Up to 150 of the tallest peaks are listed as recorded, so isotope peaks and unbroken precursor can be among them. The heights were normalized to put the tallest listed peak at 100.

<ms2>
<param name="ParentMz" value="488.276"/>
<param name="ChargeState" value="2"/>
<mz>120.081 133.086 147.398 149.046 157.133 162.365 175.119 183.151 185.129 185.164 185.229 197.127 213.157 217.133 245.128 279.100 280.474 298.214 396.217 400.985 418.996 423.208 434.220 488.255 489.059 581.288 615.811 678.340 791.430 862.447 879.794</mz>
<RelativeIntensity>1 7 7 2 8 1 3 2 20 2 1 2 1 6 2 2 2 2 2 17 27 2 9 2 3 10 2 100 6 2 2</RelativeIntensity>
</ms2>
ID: LALPFAGMR
P(correct): 99%
Elemental formula: C45H74N12O10S
Calculated mass: 974.5372 Da
Share of listed intensity explained: 67%
Cleavages seen: 5 of 8
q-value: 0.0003
Observed mass: 974.537 Da
Peaks accounted for: y6 (678.34) | b2 (185.13) | y5 (581.29) | y4 (434.22) | a2 (157.13) | PF-CO internal (217.13) | y7 (791.43) | y1 (175.12) | y7^2+ (396.22) | PF internal (245.13) | b3 (298.21) | immonium F (120.08)

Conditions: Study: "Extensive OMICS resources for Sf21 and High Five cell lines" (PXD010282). Organisms in this study: Spodoptera frugiperda and Trichoplusia ni. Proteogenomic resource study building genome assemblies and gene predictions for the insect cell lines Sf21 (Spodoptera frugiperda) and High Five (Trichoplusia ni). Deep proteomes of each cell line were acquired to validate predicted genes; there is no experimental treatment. Sample conditions: strain: High Five; material: cells; extract: tryptic peptides, high pH reversed-phase prefractionated; method: MaxQuant Andromeda peak list, HCD FTMS. Proteins were cut into peptides with trypsin. Peaks come from MaxQuant's processed lists, in which most multiply charged fragments are given as 1+.